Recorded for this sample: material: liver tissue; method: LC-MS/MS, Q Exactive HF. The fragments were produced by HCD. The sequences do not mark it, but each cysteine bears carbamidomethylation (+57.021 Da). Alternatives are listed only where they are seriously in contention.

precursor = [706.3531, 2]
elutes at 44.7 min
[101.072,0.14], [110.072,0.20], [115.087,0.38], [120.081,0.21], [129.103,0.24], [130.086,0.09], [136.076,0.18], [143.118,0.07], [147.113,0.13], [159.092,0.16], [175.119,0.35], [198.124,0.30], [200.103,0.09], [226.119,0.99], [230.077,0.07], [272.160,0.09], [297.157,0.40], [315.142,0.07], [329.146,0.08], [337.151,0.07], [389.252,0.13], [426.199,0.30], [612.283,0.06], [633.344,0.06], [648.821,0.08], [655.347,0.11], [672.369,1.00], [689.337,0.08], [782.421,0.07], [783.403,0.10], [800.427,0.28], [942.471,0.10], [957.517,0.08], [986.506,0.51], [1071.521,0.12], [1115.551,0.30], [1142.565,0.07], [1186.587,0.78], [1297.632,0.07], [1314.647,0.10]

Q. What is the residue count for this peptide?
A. The peptide is 12 residues long.

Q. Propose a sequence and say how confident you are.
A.
  PQAEWQPGETLR, 99%

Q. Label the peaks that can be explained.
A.
101.072 immonium Q
159.092 immonium W
175.119 y1
198.124 a2
200.103 int QA
226.119 b2
297.157 b3
329.146 int QAE
389.252 y3
426.199 b4
612.283 b5
648.821 y11-18^2
655.347 y6-17
672.369 y6
782.421 y7-18
783.403 y7-17
800.427 y7
986.506 y8
1115.551 y9
1186.587 y10
1314.647 y11

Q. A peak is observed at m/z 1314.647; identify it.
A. m/z: 1314.647 | Ion: y11 | Description: the last 11 residues (QAEWQPGETLR), charge 1+

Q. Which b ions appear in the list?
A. b2, b3, b4 and b5.

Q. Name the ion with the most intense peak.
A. That peak, m/z 672.369, is y6: the last 6 residues (PGETLR), charge 1+.